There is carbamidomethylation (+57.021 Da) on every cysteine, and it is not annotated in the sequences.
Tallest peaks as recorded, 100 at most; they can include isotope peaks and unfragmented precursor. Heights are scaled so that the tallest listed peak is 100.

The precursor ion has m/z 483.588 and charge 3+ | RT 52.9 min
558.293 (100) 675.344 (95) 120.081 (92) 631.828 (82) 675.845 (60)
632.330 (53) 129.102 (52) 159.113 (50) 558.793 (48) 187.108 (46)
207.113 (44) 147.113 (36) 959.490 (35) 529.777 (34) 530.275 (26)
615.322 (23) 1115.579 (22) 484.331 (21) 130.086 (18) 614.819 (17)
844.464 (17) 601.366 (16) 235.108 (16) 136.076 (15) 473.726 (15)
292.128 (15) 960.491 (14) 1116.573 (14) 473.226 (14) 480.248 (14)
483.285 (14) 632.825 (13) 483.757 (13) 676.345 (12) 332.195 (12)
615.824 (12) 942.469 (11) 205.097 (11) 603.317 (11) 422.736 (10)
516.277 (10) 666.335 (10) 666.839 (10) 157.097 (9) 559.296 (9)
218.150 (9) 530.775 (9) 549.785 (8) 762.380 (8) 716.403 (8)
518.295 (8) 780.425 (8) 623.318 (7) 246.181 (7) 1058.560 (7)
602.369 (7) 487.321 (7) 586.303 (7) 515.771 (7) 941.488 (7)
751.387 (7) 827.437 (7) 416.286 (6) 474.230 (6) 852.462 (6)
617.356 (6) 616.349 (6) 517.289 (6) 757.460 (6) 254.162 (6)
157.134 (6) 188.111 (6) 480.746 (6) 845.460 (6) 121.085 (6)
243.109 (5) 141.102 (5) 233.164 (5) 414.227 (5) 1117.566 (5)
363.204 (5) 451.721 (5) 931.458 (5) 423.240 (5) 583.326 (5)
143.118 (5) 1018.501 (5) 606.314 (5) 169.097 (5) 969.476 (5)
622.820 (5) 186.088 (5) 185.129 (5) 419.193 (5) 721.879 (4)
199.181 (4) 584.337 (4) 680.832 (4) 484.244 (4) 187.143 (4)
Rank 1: VSFGVDQIRDNAK (99%)
Theoretical neutral mass: 1447.7419 Da; Bonds covered: 11 of 12; From protein: Large ribosomal subunit protein uL1 (rplA, A0AAQ0RRW4); Protein's organism: Bacteroides intestinalis; Observed mass: 1447.742 Da
Peak labels: imm F 120.081 | imm F 13C 121.085 | y1-H2O 129.102 | y1-NH3 130.086 | y1 147.113 | int. GV 157.097 | a2 159.113 | b2-H2O 169.097 | int. NA 186.088 | b2 187.108 | b2 13C 188.111 | int. FG 205.097 | int. SF-CO 207.113 | y2 218.150 | int. SF 235.108 | int. SFG 292.128 | y3 332.195 | int. FGVD 419.193 | y7++ 422.736 | y7++ 13C 423.240 | y8++ 480.248 | y8++ 13C 480.746 | y10-NH3++ 549.785 | y10++ 558.293 | y10++ 13C 558.793 | y10++ 13C2 559.296 | y5 603.317 | y11-H2O++ 622.820 | y11-NH3++ 623.318 | y11++ 631.828 | y11++ 13C 632.330 | y11++ 13C2 632.825 | y12-H2O++ 666.335 | y12-H2O++ 13C 666.839 | y12++ 675.344 | y12++ 13C 675.845 | y12++ 13C2 676.345 | y6 716.403 | y7-NH3 827.437 | y7 844.464 | y7 13C 845.460 | y8-H2O 941.488 | y8-NH3 942.469 | y8 959.490 | y8 13C 960.491 | y9 1058.560 | y10 1115.579 | y10 13C 1116.573
Further peaks fit a co-eluting peptide: KPGM[Oxidation]TREELIGVNAGIVK [z=4] - y2 246.181 | y4 416.286 | y5 487.321 | y6 601.366 | y8 757.460

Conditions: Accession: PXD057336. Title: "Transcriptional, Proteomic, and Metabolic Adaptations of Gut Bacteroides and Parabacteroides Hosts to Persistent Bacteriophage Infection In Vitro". The digestion used trypsin. For these measurements the instrument was Orbitrap Exploris 480 and fragmentation was done by HCD.